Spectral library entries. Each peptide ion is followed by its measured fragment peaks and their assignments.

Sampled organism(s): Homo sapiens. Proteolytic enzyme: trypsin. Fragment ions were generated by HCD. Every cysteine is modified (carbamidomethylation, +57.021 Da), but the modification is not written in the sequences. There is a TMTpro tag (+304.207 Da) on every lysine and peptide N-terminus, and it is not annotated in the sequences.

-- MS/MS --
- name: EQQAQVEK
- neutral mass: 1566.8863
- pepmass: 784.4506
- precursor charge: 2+
"ProductMz","rel_int","Annotation"
"110.072","31",""
"124.643","14",""
"136.076","18",""
"227.756","31",""
"230.172","47",""
"232.179","15",""
"233.182","33",""
"237.607","12",""
"249.229","12",""
"276.216","13",""
"297.252","12",""
"305.216","50","whole tag"
"380.219","12",""
"406.262","13","a1"
"434.258","75","b1"
"451.322","83","y1"
"461.785","14",""
"562.314","63","b2"
"580.365","85","y2"
"621.335","12",""
"662.382","25","a3"
"679.434","52","y3"
"690.375","86","b3"
"761.411","76","b4"
"775.940","15","p-NH3^2+"
"807.491","41","y4"
"861.482","37","a5"
"878.528","55","y5"
"889.468","93","b5"
"988.539","56","b6"
"1006.607","13",""
"1117.594","55","b7"
"1338.730","18",""
"1389.738","27",""
"1390.724","22",""
"1405.770","34",""
"1406.767","65",""
"1407.763","100",""
"1410.767","35",""
"1411.774","51",""
"1412.781","83",""
"1601.627","14",""
Probability correct: 99%

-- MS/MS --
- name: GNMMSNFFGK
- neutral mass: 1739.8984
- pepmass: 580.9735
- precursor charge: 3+
"ProductMz","rel_int","Annotation"
"120.081","100","imm. F"
"136.076","7",""
"159.091","24",""
"175.086","3",""
"180.102","5",""
"197.128","4",""
"202.082","7","internal-SN"
"227.757","7",""
"230.171","10",""
"232.178","4",""
"234.123","7",""
"242.150","3",""
"258.108","3",""
"267.150","6",""
"304.129","9",""
"305.215","10","whole tag"
"323.458","3",""
"337.730","4",""
"339.694","3",""
"376.253","3",""
"388.291","3",""
"404.193","3",""
"418.300","3",""
"434.257","4",""
"436.256","3",""
"448.283","3","a2"
"451.321","49","y1"
"476.280","35","b2"
"505.296","12",""
"507.338","3",""
"508.342","70","y2"
"517.318","3",""
"538.352","3",""
"548.292","3",""
"563.358","3",""
"564.406","14",""
"565.297","22",""
"576.366","3",""
"579.324","18","a3"
"604.365","19",""
"607.319","76","b3"
"655.410","28","y3"
"662.416","7",""
"675.436","8",""
"678.381","16",""
"692.461","5",""
"695.399","3",""
"710.363","6","a4"
"717.445","28",""
"738.358","19","b4"
"747.441","4",""
"765.376","16",""
"802.482","4","y4"
"806.441","5",""
"807.376","9","b5-H2O"
"807.454","5",""
"825.394","11","b5"
"864.443","13",""
"911.438","4","a6"
"918.465","4",""
"921.427","4","b6-H2O"
"929.002","3",""
"935.479","13",""
"939.436","23","b6"
Probability correct: 99%

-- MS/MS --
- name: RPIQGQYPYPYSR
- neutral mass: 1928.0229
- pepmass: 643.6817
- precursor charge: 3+
"ProductMz","rel_int","Annotation"
"110.071","28",""
"112.087","16","imm. R-NH3"
"115.087","10",""
"136.076","55","imm. Y"
"157.108","6","y1-H2O"
"158.092","11","y1-NH3"
"175.119","54","y1"
"183.149","19",""
"230.171","10",""
"233.128","45","internal-YP-CO"
"245.124","12","y2-NH3"
"261.123","29","internal-YP"
"262.151","9","y2"
"305.216","10","whole tag"
"313.720","11",""
"339.203","9","internal-PIQ"
"348.155","10","internal-PYS"
"437.284","6",""
"444.290","27",""
"451.321","15",""
"462.235","6",""
"478.802","22",""
"492.800","45","b6^2+"
"505.240","34","y4-NH3"
"522.266","53","y4"
"548.374","8",""
"560.334","32",""
"574.331","68","b7^2+"
"611.887","8",""
"622.857","19","b8^2+"
"633.370","8",""
"637.677","7","p-H2O^3+"
"654.426","21","b3-NH3"
"685.329","16","y5"
"690.391","18",""
"702.401","7",""
"704.389","44","b9^2+"
"765.356","10","y6-NH3"
"782.382","100","y6"
"875.938","10",""
"877.945","15",""
"883.953","16",""
"884.450","47",""
"884.950","74",""
"886.455","60",""
"886.956","88",""
"899.951","11",""
"945.444","26","y7"
"956.597","7","a6"
"964.545","7",""
"967.563","7","b6-NH3"
"984.593","12","b6"
"1073.502","7","y8"
"1119.660","13","a7"
"1125.641","8",""
"1126.646","9",""
"1129.645","8","b7-H2O"
"1130.514","25",""
"1131.650","6",""
"1147.653","8","b7"
"1241.559","8","y10-NH3"
"1251.640","7",""
"1258.582","18","y10"
"1468.719","67","y12"
Probability correct: 99%